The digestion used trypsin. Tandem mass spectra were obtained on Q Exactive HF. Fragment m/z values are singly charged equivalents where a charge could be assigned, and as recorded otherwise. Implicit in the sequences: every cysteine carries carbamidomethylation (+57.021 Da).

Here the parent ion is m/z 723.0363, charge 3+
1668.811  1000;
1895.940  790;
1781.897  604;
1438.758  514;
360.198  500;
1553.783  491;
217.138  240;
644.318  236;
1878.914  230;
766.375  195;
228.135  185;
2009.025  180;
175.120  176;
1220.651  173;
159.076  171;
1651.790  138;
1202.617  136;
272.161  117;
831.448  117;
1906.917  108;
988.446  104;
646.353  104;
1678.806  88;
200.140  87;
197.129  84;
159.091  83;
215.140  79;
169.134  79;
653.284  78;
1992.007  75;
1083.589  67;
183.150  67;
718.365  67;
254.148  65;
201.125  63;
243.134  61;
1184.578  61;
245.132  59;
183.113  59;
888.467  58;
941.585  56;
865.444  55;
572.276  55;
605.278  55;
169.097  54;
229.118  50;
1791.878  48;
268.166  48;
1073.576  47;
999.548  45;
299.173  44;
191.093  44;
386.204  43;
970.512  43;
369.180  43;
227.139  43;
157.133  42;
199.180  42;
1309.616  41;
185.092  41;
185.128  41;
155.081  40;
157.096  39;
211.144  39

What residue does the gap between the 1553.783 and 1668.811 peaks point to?
Measured gap 115.028 versus residue mass 115.027: a match to aspartate (D).

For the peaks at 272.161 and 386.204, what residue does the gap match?
The spacing of 114.043 matches asparagine (N), whose residue mass is 114.043.

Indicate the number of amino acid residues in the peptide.
A total of 20 residues.

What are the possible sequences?
SALNLDDFAHLIERPDGGAR, almost certain

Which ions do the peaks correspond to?
157.13: int AL-28; 159.08: b(2); 175.12: y(1); 185.13: int AL; 200.14: int LN-28; 201.13: int LD-28; 215.14: int IE-28; 228.14: int LN; 229.12: int LD; 243.13: int IE; 254.15: b(3)-18; 272.16: b(3); 299.17: int ALN; 360.20: y(4); 369.18: b(4)-17; 386.20: b(4); 572.28: y(6); 646.35: y(12)^2; 970.51: y(9); 1083.59: y(10); 1220.65: y(11); 1438.76: y(13); 1553.78: y(14); 1651.79: y(15)-17; 1668.81: y(15); 1781.90: y(16); 1878.91: y(17)-17; 1895.94: y(17); 1992.01: y(18)-17; 2009.03: y(18)

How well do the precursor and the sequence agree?
The theoretical value, m/z 723.0345, yields a relative error of +2.4 ppm.

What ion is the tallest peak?
m/z 1668.811, ion y(15), the last 15 residues (DDFAHLIERPDGGAR), charge 1+.